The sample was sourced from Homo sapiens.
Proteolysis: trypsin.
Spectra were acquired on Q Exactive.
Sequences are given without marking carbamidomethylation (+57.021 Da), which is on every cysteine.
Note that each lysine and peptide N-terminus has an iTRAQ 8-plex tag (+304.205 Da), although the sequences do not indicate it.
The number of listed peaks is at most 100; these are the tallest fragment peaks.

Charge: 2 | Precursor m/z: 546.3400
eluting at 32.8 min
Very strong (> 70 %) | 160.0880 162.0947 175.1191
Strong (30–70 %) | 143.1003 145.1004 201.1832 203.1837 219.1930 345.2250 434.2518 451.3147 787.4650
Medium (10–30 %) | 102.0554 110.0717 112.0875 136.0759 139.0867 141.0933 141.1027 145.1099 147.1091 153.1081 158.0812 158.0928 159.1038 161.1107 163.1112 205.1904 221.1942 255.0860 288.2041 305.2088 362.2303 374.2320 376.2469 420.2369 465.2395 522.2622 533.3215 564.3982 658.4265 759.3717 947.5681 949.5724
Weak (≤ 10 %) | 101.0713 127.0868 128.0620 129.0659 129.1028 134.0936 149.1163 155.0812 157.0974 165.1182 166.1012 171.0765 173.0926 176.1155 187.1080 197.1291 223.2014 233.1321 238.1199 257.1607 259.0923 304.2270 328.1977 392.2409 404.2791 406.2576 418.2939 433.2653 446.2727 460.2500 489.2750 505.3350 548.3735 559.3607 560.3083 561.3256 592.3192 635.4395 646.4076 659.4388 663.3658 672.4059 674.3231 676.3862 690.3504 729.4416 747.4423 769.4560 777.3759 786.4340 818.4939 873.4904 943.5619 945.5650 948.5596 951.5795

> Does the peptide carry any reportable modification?
None.

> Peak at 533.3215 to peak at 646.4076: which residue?
The residue mass of leucine or isoleucine (L/I) is 113.0841, which matches the gap of 113.0861.

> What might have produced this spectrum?
EVITAVR
Reliability: very strong
Not ruled out: none in contention

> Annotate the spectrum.
y1 (175.1191), y3 (345.2250), y4 (446.2727), y5 (559.3607), y6 (658.4265), b1 (434.2518), b2 (533.3215), b3 (646.4076), b5 (818.4939), y1-NH3 (158.0928), y2-NH3 (257.1607), y3-NH3 (328.1977), b4-H2O (729.4416), a1 (406.2576), a2 (505.3350), imm E (102.0554), imm R-NH3 (112.0875)